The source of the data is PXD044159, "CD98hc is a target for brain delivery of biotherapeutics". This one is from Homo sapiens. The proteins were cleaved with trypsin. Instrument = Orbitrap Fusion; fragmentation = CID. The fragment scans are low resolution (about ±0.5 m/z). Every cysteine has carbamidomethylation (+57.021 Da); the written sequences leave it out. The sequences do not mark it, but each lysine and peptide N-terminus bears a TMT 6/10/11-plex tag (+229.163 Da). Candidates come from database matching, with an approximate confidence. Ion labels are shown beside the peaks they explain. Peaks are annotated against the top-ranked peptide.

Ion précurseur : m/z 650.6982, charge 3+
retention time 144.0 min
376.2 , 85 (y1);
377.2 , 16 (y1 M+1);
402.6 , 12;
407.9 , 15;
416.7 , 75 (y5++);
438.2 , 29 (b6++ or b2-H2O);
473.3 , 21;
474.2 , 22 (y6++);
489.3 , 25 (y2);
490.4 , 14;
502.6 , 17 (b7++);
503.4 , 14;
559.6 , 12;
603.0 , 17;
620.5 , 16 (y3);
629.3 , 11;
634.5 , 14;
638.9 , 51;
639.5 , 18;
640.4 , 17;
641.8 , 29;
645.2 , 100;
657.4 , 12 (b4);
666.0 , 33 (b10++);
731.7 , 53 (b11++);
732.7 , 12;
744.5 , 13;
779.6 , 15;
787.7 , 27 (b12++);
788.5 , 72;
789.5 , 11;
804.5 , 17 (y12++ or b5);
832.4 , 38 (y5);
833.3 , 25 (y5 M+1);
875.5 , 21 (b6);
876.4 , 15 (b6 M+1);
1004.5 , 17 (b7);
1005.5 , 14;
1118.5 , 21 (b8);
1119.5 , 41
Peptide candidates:
- ILSNFAENPDMLK [very strong, 99%]
Chemical formula: C82[13C]8H146N18[15N]2O25S; Mass error: +1.5 ppm; Bonds covered: 7 of 12; Species: Homo sapiens